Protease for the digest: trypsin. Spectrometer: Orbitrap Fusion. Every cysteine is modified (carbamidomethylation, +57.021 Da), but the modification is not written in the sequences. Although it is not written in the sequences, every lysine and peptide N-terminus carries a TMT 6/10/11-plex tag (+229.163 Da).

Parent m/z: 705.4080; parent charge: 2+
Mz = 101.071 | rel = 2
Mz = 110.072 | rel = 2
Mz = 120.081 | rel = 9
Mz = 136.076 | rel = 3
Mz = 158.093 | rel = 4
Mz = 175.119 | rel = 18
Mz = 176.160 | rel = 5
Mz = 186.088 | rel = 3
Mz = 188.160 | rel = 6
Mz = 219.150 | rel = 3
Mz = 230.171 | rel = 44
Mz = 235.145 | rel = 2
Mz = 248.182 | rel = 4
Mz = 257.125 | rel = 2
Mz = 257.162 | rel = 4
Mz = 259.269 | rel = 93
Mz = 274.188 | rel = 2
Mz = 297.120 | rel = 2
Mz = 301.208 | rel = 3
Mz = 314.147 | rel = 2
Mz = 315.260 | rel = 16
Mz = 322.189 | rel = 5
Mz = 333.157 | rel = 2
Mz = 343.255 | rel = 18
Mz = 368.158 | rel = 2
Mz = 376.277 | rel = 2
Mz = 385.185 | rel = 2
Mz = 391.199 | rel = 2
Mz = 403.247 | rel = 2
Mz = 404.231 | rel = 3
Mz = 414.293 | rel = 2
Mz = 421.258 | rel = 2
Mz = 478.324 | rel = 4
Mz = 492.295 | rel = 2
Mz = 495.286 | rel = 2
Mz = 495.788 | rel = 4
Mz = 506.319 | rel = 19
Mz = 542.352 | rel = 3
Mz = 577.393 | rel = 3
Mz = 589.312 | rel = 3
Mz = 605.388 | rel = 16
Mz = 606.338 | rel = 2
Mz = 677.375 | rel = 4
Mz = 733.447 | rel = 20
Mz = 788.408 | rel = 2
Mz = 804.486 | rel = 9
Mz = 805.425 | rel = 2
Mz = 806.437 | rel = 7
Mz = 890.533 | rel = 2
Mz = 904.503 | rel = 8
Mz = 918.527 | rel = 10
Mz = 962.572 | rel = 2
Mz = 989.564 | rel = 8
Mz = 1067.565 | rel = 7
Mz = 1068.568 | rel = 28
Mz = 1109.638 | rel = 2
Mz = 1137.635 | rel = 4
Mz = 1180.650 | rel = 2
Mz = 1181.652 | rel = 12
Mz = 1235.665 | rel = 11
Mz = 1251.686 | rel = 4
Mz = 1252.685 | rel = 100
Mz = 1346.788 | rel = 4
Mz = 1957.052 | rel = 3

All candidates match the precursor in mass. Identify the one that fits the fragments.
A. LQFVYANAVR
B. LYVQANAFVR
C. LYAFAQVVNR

B. Matched b and y ions: 4 for A, 15 for B and 5 for C.

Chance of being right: 99%
Interpreted peaks: 101.07 is imm Q | 120.08 is imm F | 136.08 is imm Y | 158.09 is y_1-NH3 | 175.12 is y_1 | 230.17 is cleaved tag | 257.13 is int(ANA) | 257.16 is y_2-NH3 | 274.19 is y_2 | 314.15 is int(QAN) | 315.26 is a_1 | 333.16 is int(NAF) | 343.26 is b_1 | 385.19 is int(QANA) | 391.20 is int(YVQ) | 403.25 is y_3-H2O | 404.23 is y_3-NH3 | 421.26 is y_3 | 478.32 is a_2 | 492.30 is y_4 | 506.32 is b_2 | 577.39 is a_3 | 589.31 is y_5-NH3 | 605.39 is b_3 | 606.34 is y_5 | 677.38 is y_6 | 733.45 is b_4 | 788.41 is y_7-NH3 | 804.49 is b_5 | 890.53 is a_6 | 904.50 is y_8 | 918.53 is b_6 | 989.56 is b_7 | 1067.57 is y_9